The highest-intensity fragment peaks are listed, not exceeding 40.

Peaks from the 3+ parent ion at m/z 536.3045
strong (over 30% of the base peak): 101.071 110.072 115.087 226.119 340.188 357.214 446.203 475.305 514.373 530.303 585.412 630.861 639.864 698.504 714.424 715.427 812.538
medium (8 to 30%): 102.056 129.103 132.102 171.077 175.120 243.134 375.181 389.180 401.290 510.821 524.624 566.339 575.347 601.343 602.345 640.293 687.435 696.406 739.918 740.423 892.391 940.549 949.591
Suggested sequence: QSLEEAHNIAILLR
Confidence: 0.99
Other contenders: none found
Elemental formula: C70H119N21O22
Share of listed intensity explained: 60%
Bond coverage: 11 of 13
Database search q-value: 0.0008
Neutral mass: 1605.892 Da
Residues whose order the peaks leave open: N8-I9
Annotation:
a1 101.071
imm E 102.056
imm H 110.072
y1 175.120
int LE 243.134
b7-18^2 389.180
y3 401.290
b8-18^2 446.203
y8^2 475.305
y9^2 510.821
y4 514.373
precursor-18^3 530.303
y10-18^2 566.339
y10^2 575.347
y5 585.412
y11-18^2 630.861
y11^2 639.864
b6-18 640.293
y12^2 696.406
y13^2 739.918
y13^2 iso1 740.423
y7 812.538
b8-17 892.391
y8 949.591

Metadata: The material is from Desulfofundulus sp. TPOSR. Recorded for this sample: strain: TPOSR (DSM 110707); genome: GCF_011393055.1; material: cells; treatment: lactate (20 mM) as electron donor; time: mid-exponential phase. Protein digestion was performed with trypsin. Peptides were fragmented with HCD and the spectra were recorded on Orbitrap Exploris 480.